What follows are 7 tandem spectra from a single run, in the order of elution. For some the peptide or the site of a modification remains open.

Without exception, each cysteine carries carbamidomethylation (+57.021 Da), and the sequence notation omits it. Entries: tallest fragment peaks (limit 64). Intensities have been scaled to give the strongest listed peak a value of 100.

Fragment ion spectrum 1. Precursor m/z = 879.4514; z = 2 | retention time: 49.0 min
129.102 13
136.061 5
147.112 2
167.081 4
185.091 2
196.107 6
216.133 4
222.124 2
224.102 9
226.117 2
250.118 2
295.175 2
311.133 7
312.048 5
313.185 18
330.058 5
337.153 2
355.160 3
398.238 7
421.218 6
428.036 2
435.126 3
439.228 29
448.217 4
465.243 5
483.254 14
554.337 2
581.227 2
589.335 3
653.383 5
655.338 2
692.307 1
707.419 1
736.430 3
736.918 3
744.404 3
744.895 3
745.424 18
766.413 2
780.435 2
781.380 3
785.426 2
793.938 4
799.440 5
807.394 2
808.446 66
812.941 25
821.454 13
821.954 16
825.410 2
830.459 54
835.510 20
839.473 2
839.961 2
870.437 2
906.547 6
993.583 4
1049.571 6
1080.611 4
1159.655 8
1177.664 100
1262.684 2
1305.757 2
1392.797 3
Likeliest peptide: TS(ph)PSKPSSAPALRPGPK
Posterior probability: 60%
Other candidates: T(ph)SPSKPSSAPALRPGPK, 35%
Too few site-determining ions to place the modification firmly.
Annotation (top candidate): 129.102 -> y(1)-H2O | 147.112 -> y(1) | 167.081 -> int(PS-H2O) | 185.091 -> int(PS) | 216.133 -> int(SK) | 295.175 -> int(PSK-H2O) | 313.185 -> int(PSK) | 355.160 -> b(4)-H3PO4 | 398.238 -> y(4) | 435.126 -> b(4)-H2O | 483.254 -> b(5)-H3PO4 | 554.337 -> y(5) | 581.227 -> b(5) | 589.335 -> y(12) 2+ | 653.383 -> y(13) 2+ | 736.918 -> y(15)-NH3 2+ | 745.424 -> y(15) 2+ | 825.410 -> b(9)-H3PO4 | 830.459 -> precursor-H3PO4 2+ | 835.510 -> y(8) | 870.437 -> precursor-H2O 2+ | 906.547 -> y(9) | 993.583 -> y(10) | 1080.611 -> y(11) | 1159.655 -> y(12)-H2O | 1177.664 -> y(12) | 1262.684 -> b(13)-H3PO4 | 1305.757 -> y(13) | 1392.797 -> y(14)

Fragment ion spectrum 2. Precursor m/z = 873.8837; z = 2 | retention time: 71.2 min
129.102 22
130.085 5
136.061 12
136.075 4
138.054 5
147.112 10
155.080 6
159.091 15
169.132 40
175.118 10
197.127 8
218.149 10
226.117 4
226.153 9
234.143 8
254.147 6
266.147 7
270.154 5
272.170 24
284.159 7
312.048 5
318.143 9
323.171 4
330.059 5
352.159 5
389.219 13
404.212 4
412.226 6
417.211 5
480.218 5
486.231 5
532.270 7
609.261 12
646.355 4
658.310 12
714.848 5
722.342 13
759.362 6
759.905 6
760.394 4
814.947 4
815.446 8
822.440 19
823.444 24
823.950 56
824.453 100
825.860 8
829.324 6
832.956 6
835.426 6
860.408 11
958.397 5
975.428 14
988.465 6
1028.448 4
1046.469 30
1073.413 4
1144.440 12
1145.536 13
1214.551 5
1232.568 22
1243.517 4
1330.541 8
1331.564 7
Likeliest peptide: YGPVSVADTTGS(ph)GAADAK
Posterior probability: 90%
Other candidates: YGPVSVADTT(ph)GSGAADAK, 5%
Too few site-determining ions to place the modification firmly.
Formula: C70H112N19O31P
Annotation (top candidate): 129.102 -> y(1)-H2O | 130.085 -> y(1)-NH3 | 136.075 -> Imm-Y | 147.112 -> y(1) | 218.149 -> y(2) | 254.147 -> int(GPV) | 266.147 -> int(PVS-H2O) | 284.159 -> int(PVS) | 318.143 -> b(3) | 389.219 -> a(4) | 404.212 -> y(4) | 417.211 -> b(4) | 486.231 -> b(5)-H2O | 532.270 -> y(6) | 658.310 -> y(8)-H3PO4 | 714.848 -> y(16)-H3PO4 2+ | 759.362 -> y(9)-H3PO4 | 860.408 -> y(10)-H3PO4 | 975.428 -> y(11)-H3PO4 | 1046.469 -> y(12)-H3PO4 | 1073.413 -> y(11) | 1144.440 -> y(12) | 1145.536 -> y(13)-H3PO4 | 1232.568 -> y(14)-H3PO4 | 1243.517 -> y(13) | 1330.541 -> y(14)

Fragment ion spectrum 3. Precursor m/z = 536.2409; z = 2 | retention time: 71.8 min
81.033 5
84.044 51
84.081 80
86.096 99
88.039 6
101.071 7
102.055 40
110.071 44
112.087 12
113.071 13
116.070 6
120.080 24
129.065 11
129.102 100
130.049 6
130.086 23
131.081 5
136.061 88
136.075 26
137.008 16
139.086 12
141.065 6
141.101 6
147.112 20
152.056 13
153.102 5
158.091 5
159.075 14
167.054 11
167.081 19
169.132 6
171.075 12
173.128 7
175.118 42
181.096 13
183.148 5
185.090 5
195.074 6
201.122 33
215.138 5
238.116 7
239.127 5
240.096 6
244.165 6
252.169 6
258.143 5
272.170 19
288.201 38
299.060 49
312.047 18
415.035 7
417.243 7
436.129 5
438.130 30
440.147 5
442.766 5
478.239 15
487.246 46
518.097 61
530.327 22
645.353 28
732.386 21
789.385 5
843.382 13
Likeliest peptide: SAT(ph)SDLELR
Posterior probability: 75%
Other candidates: S(ph)ATSDLELR, 20%
Too few site-determining ions to place the modification firmly.
Annotation (top candidate): 84.044 -> Imm-E-H2O | 86.096 -> Imm-L/I | 88.039 -> Imm-D | 102.055 -> Imm-E | 112.087 -> Imm-R-NH3 | 131.081 -> a(2) | 141.065 -> b(2)-H2O | 158.091 -> y(1)-NH3 | 159.075 -> b(2) | 175.118 -> y(1) | 288.201 -> y(2) | 417.243 -> y(3) | 487.246 -> precursor-H3PO4 2+ | 530.327 -> y(4) | 645.353 -> y(5) | 732.386 -> y(6)

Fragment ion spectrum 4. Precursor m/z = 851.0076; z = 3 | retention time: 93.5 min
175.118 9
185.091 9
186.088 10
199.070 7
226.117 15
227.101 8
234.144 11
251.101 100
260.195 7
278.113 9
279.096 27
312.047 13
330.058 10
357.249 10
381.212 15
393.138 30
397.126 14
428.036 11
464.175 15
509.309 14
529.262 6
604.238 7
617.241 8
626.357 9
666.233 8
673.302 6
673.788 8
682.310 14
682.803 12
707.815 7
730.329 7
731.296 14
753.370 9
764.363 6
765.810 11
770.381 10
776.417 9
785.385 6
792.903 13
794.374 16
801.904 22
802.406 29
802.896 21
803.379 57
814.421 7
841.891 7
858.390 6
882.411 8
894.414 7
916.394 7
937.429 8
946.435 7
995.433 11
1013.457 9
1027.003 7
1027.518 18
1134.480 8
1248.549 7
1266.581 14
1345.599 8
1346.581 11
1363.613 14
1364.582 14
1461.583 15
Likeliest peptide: DYNASASTIS(ph)PPS(ph)SMEEDKFSK
Posterior probability: 50%
Other candidates: DYNASASTIS(ph)PPSS(ph)MEEDKFSK, 45%
Too few site-determining ions to place the modification firmly.
Annotation (top candidate): 186.088 -> int(NA) | 234.144 -> y(2) | 251.101 -> a(2) | 278.113 -> int(YN) | 279.096 -> b(2) | 381.212 -> y(3) | 393.138 -> b(3) | 464.175 -> b(4) | 509.309 -> y(4) | 604.238 -> b(6)-H2O | 682.310 -> y(12)-H3PO4 2+ | 731.296 -> y(12) 2+ | 753.370 -> y(6) | 765.810 -> y(13)-H3PO4 2+ | 882.411 -> y(7) | 916.394 -> y(16)-H3PO4 2+ | 995.433 -> y(8)-H2O | 1013.457 -> y(8) | 1266.581 -> y(11)-H3PO4 | 1363.613 -> y(12)-H3PO4 | 1461.583 -> y(12)

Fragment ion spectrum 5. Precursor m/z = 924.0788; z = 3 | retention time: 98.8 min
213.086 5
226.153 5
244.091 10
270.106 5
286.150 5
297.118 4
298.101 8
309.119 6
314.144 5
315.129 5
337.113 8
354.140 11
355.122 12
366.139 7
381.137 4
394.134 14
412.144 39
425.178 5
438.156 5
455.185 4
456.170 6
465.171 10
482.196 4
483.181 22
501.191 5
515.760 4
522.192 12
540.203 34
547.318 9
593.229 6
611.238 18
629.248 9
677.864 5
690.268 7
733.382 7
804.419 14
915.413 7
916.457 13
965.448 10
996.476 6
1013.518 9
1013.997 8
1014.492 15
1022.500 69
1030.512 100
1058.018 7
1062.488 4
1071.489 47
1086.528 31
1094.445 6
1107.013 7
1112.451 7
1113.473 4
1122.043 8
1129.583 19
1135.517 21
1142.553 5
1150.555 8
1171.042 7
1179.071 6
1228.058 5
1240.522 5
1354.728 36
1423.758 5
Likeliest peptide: EGEGGAGAPDSSSFS(ph)PKVPEAGESLATR
Posterior probability: 65%
Other candidates: EGEGGAGAPDS(ph)SSFSPKVPEAGESLATR, 10%; EGEGGAGAPDSS(ph)SFSPKVPEAGESLATR, 10%; EGEGGAGAPDSSS(ph)FSPKVPEAGESLATR, 10%
Too few site-determining ions to place the modification firmly.
Annotation (top candidate): 213.086 -> int(PD) | 226.153 -> int(PK) | 244.091 -> int(GEG) | 298.101 -> b(3)-H2O | 315.129 -> int(EGGA) | 355.122 -> b(4)-H2O | 412.144 -> b(5)-H2O | 483.181 -> b(6)-H2O | 501.191 -> b(6) | 515.760 -> y(10) 2+ | 540.203 -> b(7)-H2O | 547.318 -> y(5) | 611.238 -> b(8)-H2O | 629.248 -> b(8) | 677.864 -> y(13) 2+ | 733.382 -> y(7) | 804.419 -> y(8) | 916.457 -> y(18)-H3PO4 2+ | 965.448 -> y(18) 2+ | 1022.500 -> y(20)-H3PO4 2+ | 1030.512 -> y(10) | 1058.018 -> y(21)-H3PO4 2+ | 1062.488 -> y(20)-H2O 2+ | 1071.489 -> y(20) 2+ | 1086.528 -> y(22)-H3PO4 2+ | 1107.013 -> y(21) 2+ | 1112.451 -> b(23) 2+ | 1122.043 -> y(23)-H3PO4 2+ | 1129.583 -> y(11) | 1135.517 -> y(22) 2+ | 1150.555 -> y(24)-H3PO4 2+ | 1171.042 -> y(23) 2+ | 1179.071 -> y(25)-H3PO4 2+ | 1228.058 -> y(25) 2+ | 1354.728 -> y(13) | 1423.758 -> y(14)-H3PO4

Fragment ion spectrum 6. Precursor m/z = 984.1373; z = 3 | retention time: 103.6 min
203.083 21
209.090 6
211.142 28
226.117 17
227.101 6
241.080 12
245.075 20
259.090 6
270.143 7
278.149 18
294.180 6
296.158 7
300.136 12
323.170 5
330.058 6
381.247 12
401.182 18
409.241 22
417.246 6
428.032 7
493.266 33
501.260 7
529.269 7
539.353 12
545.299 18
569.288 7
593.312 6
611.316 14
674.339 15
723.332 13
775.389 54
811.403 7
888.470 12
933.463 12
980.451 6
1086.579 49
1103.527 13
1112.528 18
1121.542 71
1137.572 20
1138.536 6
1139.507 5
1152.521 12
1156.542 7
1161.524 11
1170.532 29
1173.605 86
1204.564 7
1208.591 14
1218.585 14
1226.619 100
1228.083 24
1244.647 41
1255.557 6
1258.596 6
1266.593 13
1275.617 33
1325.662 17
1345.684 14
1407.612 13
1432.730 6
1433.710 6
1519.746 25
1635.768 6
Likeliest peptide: MAPTPIPTRS(ph)PSDSSTASTPITEQIER
Posterior probability: 75%
Other candidates: MAPTPIPTRSPS(ph)DSSTASTPITEQIER, 15%; MAPTPIPT(ph)RSPSDSSTASTPITEQIER, 5%
Too few site-determining ions to place the modification firmly.
Annotation (top candidate): 203.083 -> b(2) | 211.142 -> int(PI) | 270.143 -> int(APT) | 278.149 -> int(PTP-H2O) | 296.158 -> int(PTP) | 300.136 -> b(3) | 401.182 -> b(4) | 409.241 -> int(PTPI) | 417.246 -> y(3) | 493.266 -> y(8) 2+ | 545.299 -> y(4) | 569.288 -> int(PITEQ) | 593.312 -> b(6)-H2O | 611.316 -> b(6) | 674.339 -> y(5) | 775.389 -> y(6) | 888.470 -> y(7) | 1086.579 -> y(9) | 1121.542 -> y(21)-H3PO4 2+ | 1161.524 -> y(21)-H2O 2+ | 1170.532 -> y(21) 2+ | 1173.605 -> y(10) | 1218.585 -> b(24)-H3PO4 2+ | 1226.619 -> y(11)-H2O | 1244.647 -> y(11) | 1266.593 -> y(23)-H2O 2+ | 1275.617 -> y(23) 2+ | 1325.662 -> y(25)-H3PO4 2+ | 1345.684 -> y(12) | 1432.730 -> y(13) | 1519.746 -> y(14)

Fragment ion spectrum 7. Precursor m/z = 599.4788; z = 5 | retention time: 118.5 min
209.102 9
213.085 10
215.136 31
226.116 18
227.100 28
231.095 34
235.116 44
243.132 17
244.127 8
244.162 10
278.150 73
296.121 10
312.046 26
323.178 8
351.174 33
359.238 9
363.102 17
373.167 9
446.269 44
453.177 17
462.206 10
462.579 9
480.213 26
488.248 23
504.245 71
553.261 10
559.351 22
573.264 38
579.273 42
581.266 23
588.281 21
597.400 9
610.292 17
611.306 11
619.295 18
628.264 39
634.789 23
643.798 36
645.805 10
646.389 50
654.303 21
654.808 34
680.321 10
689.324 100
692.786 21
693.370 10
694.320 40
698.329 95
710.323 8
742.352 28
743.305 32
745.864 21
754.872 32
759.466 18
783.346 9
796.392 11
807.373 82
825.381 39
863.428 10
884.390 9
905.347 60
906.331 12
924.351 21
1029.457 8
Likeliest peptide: KDEGKAPHWTSASLTEAAAHPHS(ph)PEMK
Posterior probability: 99%
Formula: C126H194N37O44PS
Annotation: 209.102 -> int(AH) | 213.085 -> int(TE-H2O) | 215.136 -> int(LT) | 226.116 -> b(2)-H2O | 227.100 -> b(2)-NH3 | 231.095 -> int(TE) | 235.116 -> int(PH) | 244.127 -> b(2) | 278.150 -> y(2) | 351.174 -> int(AAAH) | 373.167 -> b(3) | 453.177 -> y(7) 2+ | 504.245 -> y(4) | 573.264 -> y(5)-H3PO4 | 579.273 -> y(11)-H3PO4 2+ | 610.292 -> b(11)-H2O 2+ | 611.306 -> b(6)-H2O | 619.295 -> b(11) 2+ | 628.264 -> y(11) 2+ | 643.798 -> y(12)-H3PO4 2+ | 645.805 -> b(12)-H2O 2+ | 654.808 -> b(12) 2+ | 689.324 -> b(13)-H2O 2+ | 692.786 -> y(12) 2+ | 694.320 -> y(13)-H3PO4 2+ | 698.329 -> b(13) 2+ | 710.323 -> y(6)-H3PO4 | 743.305 -> y(13) 2+ | 745.864 -> b(14)-H2O 2+ | 754.872 -> b(14) 2+ | 796.392 -> b(15)-H2O 2+ | 807.373 -> y(7)-H3PO4 | 863.428 -> b(8) | 905.347 -> y(7)

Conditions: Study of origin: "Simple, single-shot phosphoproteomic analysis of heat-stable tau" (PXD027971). Species in the dataset: Macaca mulatta and Rattus norvegicus. Protein digestion was performed with trypsin. MS used: Q Exactive.